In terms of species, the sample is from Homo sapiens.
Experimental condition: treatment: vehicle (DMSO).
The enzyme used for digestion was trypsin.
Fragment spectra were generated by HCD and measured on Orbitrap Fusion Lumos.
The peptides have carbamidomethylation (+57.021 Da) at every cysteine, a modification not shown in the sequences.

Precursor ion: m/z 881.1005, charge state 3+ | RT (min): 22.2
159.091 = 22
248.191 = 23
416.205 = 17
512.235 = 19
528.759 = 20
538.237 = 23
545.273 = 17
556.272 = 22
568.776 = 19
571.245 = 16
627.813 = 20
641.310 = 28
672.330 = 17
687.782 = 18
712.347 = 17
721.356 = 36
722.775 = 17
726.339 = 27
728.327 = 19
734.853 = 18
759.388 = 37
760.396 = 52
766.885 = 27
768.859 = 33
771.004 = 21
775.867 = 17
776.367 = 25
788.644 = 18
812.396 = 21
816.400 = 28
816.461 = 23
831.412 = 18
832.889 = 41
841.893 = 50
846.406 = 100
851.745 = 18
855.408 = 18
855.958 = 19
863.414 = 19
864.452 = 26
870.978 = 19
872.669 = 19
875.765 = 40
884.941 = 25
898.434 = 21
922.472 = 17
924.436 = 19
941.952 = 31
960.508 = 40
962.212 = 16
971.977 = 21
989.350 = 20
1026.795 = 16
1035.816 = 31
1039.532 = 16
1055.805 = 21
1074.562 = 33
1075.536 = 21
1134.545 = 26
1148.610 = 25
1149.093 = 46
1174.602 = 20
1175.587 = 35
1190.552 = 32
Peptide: FNGGGHINHSIFWTNLSPNGGGEPK[Label:2H(4)]
Certainty: 65%
Could also be: none
Peak identities:
W immonium 159.091
y2 248.191
b12^2 641.310
y13-NH3^2 672.330
y8 759.388
b14-H2O^2 775.867
b14-NH3^2 776.367
b15-H2O^2 832.889
b15^2 841.893
b16^2 898.434
b17^2 941.952
b11 1134.545
y12 1174.602